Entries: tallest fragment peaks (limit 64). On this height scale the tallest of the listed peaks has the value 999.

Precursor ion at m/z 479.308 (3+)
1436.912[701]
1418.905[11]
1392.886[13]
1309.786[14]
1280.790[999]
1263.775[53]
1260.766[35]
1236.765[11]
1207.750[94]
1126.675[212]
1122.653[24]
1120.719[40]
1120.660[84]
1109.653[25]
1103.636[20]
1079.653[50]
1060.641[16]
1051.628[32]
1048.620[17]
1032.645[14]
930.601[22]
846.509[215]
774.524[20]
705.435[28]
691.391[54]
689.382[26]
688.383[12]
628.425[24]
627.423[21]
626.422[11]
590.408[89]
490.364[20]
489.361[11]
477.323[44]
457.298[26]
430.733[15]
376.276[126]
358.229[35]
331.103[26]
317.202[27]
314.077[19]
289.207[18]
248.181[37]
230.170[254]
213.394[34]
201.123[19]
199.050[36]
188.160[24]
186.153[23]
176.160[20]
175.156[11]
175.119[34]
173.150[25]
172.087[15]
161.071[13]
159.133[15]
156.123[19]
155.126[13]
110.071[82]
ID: [TMT6plex]-SGK[TMT6plex]DLTK[TMT6plex], 0.90
PTMs: a TMT 6/10/11-plex tag on the N-terminus, a TMT 6/10/11-plex tag on K3 and a TMT 6/10/11-plex tag on K7; Elemental formula: C55[13C]12H117N12[15N]3O18; Calculated mass: 1434.9015 Da; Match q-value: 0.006; Species: Homo sapiens; Stretches of unproven order: G2-K3
Interpreted peaks:
230.170,tag ion
846.509,b_4
376.276,y_1
590.408,y_3
477.323,y_2
705.435,y_4
317.202,b_1
289.207,a_1
1060.641,b_6
1032.645,a_6

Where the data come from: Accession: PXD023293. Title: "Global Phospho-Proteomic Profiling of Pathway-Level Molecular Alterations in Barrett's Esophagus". Sample species: Homo sapiens. Cleaved with trypsin. Mass spectrometer used: Q Exactive HF-X. Processing: isotope clusters collapsed and converted to charge 1; other peaks left as measured.